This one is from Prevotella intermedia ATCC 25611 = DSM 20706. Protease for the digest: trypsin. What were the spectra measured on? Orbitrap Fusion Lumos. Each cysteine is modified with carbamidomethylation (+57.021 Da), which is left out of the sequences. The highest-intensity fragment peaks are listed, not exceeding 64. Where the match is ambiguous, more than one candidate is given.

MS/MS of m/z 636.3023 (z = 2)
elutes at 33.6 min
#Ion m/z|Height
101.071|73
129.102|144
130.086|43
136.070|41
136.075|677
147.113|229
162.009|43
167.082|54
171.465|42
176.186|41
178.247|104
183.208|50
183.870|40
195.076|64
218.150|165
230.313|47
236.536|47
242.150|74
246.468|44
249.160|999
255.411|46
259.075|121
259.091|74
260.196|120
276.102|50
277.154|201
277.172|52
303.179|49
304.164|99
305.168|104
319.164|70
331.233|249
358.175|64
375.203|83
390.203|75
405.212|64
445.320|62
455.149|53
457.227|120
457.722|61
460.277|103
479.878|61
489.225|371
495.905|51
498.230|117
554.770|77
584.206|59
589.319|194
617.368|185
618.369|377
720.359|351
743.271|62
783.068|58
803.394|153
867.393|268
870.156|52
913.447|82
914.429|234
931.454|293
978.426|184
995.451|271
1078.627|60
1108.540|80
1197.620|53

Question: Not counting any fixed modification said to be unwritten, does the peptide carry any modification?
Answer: The answer is yes: oxidation on M4.

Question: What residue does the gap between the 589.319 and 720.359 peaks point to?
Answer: Here the gap is 131.040, a match for methionine (M) with its residue mass of 131.040.

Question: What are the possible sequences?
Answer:
  YIQM(+15.99)MEELAK | very high, 98%

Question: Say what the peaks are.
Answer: 101.071 is Imm-Q, 129.102 is y1-H2O, 130.086 is y1-NH3, 136.075 is Imm-Y, 147.113 is y1, 218.150 is y2, 242.150 is internal IQ, 249.160 is a2, 259.091 is internal EE, 276.102 is internal QM(+15.99), 277.154 is b2, 331.233 is y3, 405.212 is b3, 460.277 is y4, 489.225 is y8-H2O 2+, 498.230 is y8 2+, 554.770 is y9 2+, 589.319 is y5, 720.359 is y6, 803.394 is y7-CH4SO, 867.393 is y7, 931.454 is y8-CH4SO, 978.426 is y8-NH3, 995.451 is y8, 1108.540 is y9